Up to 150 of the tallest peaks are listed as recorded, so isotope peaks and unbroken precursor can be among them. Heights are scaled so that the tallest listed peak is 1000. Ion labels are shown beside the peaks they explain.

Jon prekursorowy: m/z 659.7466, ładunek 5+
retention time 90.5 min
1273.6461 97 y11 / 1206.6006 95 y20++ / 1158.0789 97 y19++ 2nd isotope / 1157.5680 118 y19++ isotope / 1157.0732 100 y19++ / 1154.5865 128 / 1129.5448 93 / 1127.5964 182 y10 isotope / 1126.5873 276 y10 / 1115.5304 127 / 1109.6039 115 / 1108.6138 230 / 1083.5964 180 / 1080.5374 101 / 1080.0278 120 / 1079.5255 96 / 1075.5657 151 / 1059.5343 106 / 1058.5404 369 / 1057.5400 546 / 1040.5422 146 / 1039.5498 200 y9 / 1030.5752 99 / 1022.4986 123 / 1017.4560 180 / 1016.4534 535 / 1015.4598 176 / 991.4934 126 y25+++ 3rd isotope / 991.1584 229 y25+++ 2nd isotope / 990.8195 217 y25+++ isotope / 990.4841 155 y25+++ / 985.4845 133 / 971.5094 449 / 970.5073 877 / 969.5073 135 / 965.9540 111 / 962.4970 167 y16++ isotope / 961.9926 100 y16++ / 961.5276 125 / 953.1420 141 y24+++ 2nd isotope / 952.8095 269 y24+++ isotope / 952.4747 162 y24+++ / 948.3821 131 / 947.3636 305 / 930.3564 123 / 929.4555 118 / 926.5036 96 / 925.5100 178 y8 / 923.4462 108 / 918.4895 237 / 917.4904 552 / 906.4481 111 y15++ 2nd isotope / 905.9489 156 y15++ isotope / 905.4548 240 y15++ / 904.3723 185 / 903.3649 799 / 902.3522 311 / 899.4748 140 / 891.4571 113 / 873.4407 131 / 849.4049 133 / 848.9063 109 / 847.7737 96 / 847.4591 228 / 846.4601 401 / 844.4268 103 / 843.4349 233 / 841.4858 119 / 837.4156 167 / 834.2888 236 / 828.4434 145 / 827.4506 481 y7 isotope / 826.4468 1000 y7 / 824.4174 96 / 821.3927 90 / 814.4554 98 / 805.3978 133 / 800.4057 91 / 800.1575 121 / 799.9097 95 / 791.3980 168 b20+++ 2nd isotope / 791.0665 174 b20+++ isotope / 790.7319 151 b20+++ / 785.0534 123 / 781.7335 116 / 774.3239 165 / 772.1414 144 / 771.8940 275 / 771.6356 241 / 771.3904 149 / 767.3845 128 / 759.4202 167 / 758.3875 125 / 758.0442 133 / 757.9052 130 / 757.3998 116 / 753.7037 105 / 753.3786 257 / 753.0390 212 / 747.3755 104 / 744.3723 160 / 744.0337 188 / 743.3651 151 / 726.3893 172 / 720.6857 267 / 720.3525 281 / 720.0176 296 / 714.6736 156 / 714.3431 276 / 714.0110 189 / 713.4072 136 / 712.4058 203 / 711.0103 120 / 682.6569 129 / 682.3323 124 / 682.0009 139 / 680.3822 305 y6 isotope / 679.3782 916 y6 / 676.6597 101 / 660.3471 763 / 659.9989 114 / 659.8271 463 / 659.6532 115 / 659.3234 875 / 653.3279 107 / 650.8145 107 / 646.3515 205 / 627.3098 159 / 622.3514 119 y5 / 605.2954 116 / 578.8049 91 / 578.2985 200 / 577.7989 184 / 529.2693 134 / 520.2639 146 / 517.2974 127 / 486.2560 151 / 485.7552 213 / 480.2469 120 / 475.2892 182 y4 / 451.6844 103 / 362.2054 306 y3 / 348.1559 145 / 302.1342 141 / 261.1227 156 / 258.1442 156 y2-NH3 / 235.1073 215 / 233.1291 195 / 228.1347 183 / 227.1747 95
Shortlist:
1. VLLNAEDKVFNEIRNEHFSNVFGFLSQK	0.99
Intensity explained: 24%
Bonds covered: 15 of 27
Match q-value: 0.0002
Source protein: Vacuolar protein sorting-associated protein 33B (VPS33B, Q9H267)
Species: Homo sapiens
Precursor neutral mass: 3293.697 Da
Stretches of unproven order: V1-L3, A5-K8, F10-E12, R14-H17, S26-K28

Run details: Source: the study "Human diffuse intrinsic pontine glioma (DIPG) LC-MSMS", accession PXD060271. The sample derives from Homo sapiens. Digestion protease: trypsin. Spectra were recorded on Q Exactive HF using HCD fragmentation.